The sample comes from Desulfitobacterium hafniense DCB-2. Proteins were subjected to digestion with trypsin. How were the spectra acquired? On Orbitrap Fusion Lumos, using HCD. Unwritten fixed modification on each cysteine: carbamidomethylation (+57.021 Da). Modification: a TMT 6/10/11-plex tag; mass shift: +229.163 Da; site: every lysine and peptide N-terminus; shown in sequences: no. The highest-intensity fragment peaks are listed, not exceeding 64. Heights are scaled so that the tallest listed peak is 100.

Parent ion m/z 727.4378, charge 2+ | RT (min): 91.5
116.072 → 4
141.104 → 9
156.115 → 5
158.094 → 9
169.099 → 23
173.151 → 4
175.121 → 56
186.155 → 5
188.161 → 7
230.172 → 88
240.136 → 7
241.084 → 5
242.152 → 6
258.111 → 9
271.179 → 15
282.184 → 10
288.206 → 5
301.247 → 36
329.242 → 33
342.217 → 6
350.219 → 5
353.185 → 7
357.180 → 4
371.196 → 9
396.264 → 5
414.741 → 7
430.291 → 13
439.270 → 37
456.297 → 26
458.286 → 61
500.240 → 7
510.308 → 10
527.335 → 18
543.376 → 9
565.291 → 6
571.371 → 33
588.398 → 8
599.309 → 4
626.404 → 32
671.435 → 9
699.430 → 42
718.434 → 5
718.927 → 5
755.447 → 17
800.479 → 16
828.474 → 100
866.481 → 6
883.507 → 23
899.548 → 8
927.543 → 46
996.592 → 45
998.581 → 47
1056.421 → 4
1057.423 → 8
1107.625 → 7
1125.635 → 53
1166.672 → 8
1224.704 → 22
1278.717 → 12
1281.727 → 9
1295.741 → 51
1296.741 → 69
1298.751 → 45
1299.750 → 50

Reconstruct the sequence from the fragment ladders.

For precursor m/z 727.4378 and charge 2+: neutral mass 1452.861 Da.

y series, C-terminal end first, starting from the mass of water plus a proton (19.018):
y1 175.121: +156.103 = R
y2 288.206: +113.085 = L/I
y4 456.297: +168.091 = possibly A + P (order not shown)
y5 527.335: +71.038 = A
y6 626.404: +99.069 = V
y7 755.447: +129.043 = E
y8 883.507: +128.060 = Q
y9 996.592: +113.085 = L/I
y10 1125.635: +129.043 = E
End of the y ladder to MH+: 328.23 = V with the terminal +229.16

The b ions, taken from the N-terminus, build up from a proton (1.007):
b1 329.242: +328.235 = V with the terminal +229.16
b2 458.286: +129.044 = E
b3 571.371: +113.085 = L/I
b4 699.430: +128.059 = Q
b5 828.474: +129.044 = E
b6 927.543: +99.069 = V
b7 998.581: +71.038 = A
b9 1166.672: +168.091 = possibly A + P (order not shown)
How far from the last b ion to MH+ minus water? 269.19 = possibly L/I + R (order not shown)

So far the sequence reads VELQEVA<gap 168.091>LR, with masses in place of the unread parts. L is written for L/I.

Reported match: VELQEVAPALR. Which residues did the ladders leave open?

Gap 168.091 -> PA (168.090)
Its calculated mass is 1452.850 Da, and the precursor gives 1452.861.

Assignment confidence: 0.99
Ions assigned: y1 175.12, y2 288.21, y4 456.30, y5 527.34, y6 626.40, y7 755.45, y8 883.51, y9 996.59, y10 1125.64, b1 329.24, b2 458.29, b3 571.37, b4 699.43, b5 828.47, b6 927.54, b7 998.58, b9 1166.67, y1-NH3 158.09, y2-NH3 271.18, y3-NH3 342.22, y4-NH3 439.27, y5-NH3 510.31, y8-NH3 866.48, y10-H2O 1107.63, a1 301.25, a2 430.29, a3 543.38, a4 671.44, a5 800.48, a6 899.55, precursor-H2O++ 718.43, precursor-NH3++ 718.93, int. AP-CO 141.10, int. AP 169.10, int. APA 240.14, int. LQ 242.15, int. QE 258.11, int. PAL 282.18, int. ELQ-H2O 353.19, int. QEV 357.18, int. ELQ 371.20, int. ELQE 500.24, cleaved tag 230.17